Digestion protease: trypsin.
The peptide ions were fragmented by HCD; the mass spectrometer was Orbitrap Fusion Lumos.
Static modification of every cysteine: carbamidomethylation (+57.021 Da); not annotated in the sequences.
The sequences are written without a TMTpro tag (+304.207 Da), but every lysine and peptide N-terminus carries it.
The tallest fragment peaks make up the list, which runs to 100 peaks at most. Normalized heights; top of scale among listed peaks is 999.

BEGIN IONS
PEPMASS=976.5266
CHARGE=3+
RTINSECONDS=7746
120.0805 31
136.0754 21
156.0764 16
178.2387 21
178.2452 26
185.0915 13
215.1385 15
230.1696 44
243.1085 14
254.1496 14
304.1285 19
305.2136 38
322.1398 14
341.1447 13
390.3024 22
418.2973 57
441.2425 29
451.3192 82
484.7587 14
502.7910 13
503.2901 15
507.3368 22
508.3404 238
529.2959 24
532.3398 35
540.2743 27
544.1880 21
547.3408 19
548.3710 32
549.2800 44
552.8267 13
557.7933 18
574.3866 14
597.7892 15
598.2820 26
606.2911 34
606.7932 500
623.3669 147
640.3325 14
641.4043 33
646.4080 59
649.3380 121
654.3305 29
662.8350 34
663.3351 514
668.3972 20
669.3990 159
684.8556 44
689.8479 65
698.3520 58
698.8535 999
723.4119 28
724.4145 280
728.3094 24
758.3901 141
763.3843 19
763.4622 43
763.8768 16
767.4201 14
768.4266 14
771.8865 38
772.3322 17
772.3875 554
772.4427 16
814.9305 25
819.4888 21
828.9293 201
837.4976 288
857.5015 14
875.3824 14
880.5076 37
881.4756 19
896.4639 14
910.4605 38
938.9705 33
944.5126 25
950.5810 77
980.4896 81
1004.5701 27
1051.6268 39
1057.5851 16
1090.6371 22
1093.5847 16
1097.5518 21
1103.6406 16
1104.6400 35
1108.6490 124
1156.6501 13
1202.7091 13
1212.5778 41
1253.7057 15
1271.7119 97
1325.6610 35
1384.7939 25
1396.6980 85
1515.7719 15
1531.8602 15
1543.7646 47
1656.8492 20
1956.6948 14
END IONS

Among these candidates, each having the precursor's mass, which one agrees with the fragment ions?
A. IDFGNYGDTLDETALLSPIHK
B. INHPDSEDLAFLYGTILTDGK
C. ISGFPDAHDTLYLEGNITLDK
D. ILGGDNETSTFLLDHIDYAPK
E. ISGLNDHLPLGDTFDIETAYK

Pick B, INHPDSEDLAFLYGTILTDGK. Matched fragment ions of the b and y series: 2 for A, 31 for B, 2 for C, 3 for D and 2 for E.

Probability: 99%
Interpreted peaks: 451.3192 is y1, 508.3404 is y2, 623.3669 is y3, 724.4145 is y4, 837.4976 is y5, 950.5810 is y6, 1051.6268 is y7, 1108.6490 is y8, 1271.7119 is y9, 1384.7939 is y10, 1531.8602 is y11, 418.2973 is b1, 532.3398 is b2, 669.3990 is b3, 881.4756 is b5, 441.2425 is b5++, 484.7587 is b6++, 1097.5518 is b7, 549.2800 is b7++, 1212.5778 is b8, 606.7932 is b8++, 1325.6610 is b9, 663.3351 is b9++, 1396.6980 is b10, 698.8535 is b10++, 1543.7646 is b11, 772.3875 is b11++, 1656.8492 is b12, 828.9293 is b12++, 910.4605 is b13++, 938.9705 is b14++, 819.4888 is y5-H2O, 1090.6371 is y8-H2O, 1253.7057 is y9-H2O, 540.2743 is b7-H2O++, 597.7892 is b8-H2O++, 598.2820 is b8-NH3++, 654.3305 is b9-H2O++, 689.8479 is b10-H2O++, 763.3843 is b11-H2O++, 763.8768 is b11-NH3++, 980.4896 is b15-H2O++, 390.3024 is a1, 641.4043 is a3, 1515.7719 is a11, 215.1385 is internal-TI, 304.1285 is internal-YGT-H2O, 322.1398 is internal-YGT, 544.1880 is internal-PDSED, 120.0805 is imm(F), 136.0754 is imm(Y), 305.2136 is tag ion